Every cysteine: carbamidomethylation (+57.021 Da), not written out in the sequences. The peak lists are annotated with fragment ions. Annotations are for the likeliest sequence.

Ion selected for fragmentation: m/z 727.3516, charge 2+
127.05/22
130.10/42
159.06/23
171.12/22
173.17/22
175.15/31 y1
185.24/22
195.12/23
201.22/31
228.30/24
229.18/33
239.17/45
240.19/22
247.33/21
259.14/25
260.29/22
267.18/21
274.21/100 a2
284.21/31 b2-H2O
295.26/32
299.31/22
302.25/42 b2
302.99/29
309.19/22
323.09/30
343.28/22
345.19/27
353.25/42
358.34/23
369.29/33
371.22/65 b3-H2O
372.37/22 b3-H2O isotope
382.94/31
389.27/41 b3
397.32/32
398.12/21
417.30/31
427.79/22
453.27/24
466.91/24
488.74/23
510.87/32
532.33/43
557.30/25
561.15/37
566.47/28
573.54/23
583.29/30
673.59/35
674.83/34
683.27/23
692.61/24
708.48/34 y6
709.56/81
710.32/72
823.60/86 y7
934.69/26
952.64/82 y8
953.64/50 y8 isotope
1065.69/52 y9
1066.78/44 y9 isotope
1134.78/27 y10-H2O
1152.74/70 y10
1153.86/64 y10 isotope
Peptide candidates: {"DWSLEDFTTALR": "99%"}
Modifications: none; Calculated monoisotopic mass: 1452.6885 Da; Error: +0.1 ppm; Backbone bonds with an ion: 6 of 11; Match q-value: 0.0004; Observed mass: 1452.689 Da; Order not fixed by the main ion series: D1-W2, F7-L11

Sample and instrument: The biological material was derived from Deinococcus radiodurans R1 = ATCC 13939 = DSM 20539. Recorded for this sample: strain: R1 (ATCC 13939); material: whole-cell lysate; genotype: wild type; treatment: 8-oxoG-modified RNA bait; medium: TGY; time: harvested at OD600 0.8; extract: RNA affinity pull-down eluate. Protein digestion was performed with trypsin. The method of fragmentation was HCD. Fragment masses are of low resolution, good to about 0.5 m/z.